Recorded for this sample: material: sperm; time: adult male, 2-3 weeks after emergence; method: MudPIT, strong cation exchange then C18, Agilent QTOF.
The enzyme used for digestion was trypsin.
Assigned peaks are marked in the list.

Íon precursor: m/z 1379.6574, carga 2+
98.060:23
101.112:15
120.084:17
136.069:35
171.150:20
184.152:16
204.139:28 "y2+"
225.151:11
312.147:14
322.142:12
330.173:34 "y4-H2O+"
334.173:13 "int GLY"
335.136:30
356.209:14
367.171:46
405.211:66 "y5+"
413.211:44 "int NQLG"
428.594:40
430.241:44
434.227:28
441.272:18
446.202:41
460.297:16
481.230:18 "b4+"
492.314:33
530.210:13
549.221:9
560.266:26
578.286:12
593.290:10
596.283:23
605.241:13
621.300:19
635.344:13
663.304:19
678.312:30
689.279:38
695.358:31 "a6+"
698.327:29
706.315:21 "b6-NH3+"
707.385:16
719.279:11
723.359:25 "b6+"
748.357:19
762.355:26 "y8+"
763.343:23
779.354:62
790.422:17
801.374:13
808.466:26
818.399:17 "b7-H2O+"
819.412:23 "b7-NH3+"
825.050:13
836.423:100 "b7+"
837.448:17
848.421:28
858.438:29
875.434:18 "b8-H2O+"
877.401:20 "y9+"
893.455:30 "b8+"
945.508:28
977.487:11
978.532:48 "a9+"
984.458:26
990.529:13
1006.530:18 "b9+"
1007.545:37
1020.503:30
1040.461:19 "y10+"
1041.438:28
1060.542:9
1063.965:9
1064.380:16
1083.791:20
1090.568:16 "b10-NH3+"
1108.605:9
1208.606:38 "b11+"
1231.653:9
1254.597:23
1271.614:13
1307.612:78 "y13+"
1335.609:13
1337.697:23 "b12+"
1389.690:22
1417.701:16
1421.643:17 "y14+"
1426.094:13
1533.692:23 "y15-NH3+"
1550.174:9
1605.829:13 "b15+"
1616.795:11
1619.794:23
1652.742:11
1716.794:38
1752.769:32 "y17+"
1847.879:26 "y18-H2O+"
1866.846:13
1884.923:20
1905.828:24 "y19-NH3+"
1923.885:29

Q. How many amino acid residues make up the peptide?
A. It contains 26 residues.

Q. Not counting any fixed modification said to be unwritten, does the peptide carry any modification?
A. No, none.

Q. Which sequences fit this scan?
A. YGFLNQLGLTTENPGLYDGNWGGSGK (confidence 99%)

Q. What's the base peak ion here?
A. m/z 836.423: b7+, the first 7 residues (YGFLNQL), charge 1+.

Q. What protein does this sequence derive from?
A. aldehyde dehydrogenase (NAD(+)) (411140, A0A7M7R8K7), residues 25 to 50.